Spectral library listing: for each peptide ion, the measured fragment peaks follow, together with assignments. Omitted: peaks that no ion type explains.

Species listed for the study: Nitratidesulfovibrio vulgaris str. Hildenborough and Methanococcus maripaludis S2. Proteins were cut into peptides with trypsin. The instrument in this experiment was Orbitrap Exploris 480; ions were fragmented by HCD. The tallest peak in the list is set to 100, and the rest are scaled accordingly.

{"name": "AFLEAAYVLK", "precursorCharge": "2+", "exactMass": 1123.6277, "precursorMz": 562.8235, "mass": [191.118, 793.448, 906.532, 120.081, 219.113, 664.404, 243.134, 593.369, 215.140, 522.330, 260.197, 359.267, 775.441, 405.215, 332.197, 147.113, 435.190, 306.145, 314.172, 129.103, 453.770, 385.209, 334.176, 272.126, 518.297, 136.076, 461.239, 130.087, 1053.601, 603.313, 888.523, 102.055, 444.765, 242.187, 235.109, 433.245, 263.138], "relInt": [100, 88, 84, 73, 64, 60, 17, 17, 12, 12, 12, 12, 10, 9, 9, 8, 7, 7, 5, 5, 5, 4, 4, 4, 4, 3, 3, 2, 2, 2, 2, 2, 2, 1, 1, 1, 1], "ann": ["a2", "y7", "y8", "imm. F", "b2", "y6", "internal-LE", "y5", "internal-LE-CO", "y4", "y2", "y3", "y7-H2O", "internal-AAYV", "b3", "y1", "internal-EAAY", "internal-AAY", "internal-LEA", "y1-H2O", "y8²⁺", "internal-LEAA", "internal-AYV", "internal-EAA", "y9-H2O²⁺", "imm. Y", "b4", "y1-NH3", "y9", "b6", "y8-H2O", "imm. E", "y8-H2O²⁺", "y2-H2O", "internal-AY", "a4", "internal-YV"]}
Chance of being right: 99%